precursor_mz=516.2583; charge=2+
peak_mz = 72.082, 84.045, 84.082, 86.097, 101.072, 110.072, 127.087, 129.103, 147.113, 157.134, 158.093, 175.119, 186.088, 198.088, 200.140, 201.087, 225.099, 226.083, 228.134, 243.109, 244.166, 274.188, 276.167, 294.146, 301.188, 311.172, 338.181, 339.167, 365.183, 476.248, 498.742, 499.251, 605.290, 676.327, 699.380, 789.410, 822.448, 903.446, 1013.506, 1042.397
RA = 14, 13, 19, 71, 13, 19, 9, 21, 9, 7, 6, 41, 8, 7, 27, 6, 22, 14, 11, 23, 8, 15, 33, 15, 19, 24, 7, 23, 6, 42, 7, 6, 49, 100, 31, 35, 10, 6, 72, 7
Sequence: QNIAEAETR
ID confidence: firm
Lower-ranked matches: none
Modified residues: none
Precursor mass error: -2.2 ppm
Cleavages seen: 6 of 8
Stretches of unproven order: Q1-N2, A6-E7
Identified fragments: 84.045 [immonium E-H2O], 86.097 [immonium L/I], 101.072 [a1], 158.093 [y1-NH3], 175.119 [y1], 200.140 [int(NI-CO)], 201.087 [int(AE)], 225.099 [b2-H2O], 226.083 [b2-NH3], 228.134 [int(NI)], 243.109 [b2], 276.167 [y2], 294.146 [y5-H2O++], 338.181 [b3-H2O], 339.167 [b3-NH3], 476.248 [y4], 605.290 [y5], 676.327 [y6], 789.410 [y7]

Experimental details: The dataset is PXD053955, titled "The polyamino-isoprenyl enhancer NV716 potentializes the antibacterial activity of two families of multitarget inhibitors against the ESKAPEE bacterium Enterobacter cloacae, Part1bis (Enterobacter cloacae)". Sample: Enterobacter cloacae. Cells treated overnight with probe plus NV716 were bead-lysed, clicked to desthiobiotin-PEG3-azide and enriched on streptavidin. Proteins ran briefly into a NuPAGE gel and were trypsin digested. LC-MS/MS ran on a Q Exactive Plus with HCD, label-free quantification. Experimental condition: strain: ATCC 23355; material: cell lysate; extract: streptavidin enrichment of click-labelled proteins. Digested with trypsin. Instrument | Q Exactive Plus. Fragment peaks have been charge-reduced to 1+ wherever their charge could be determined.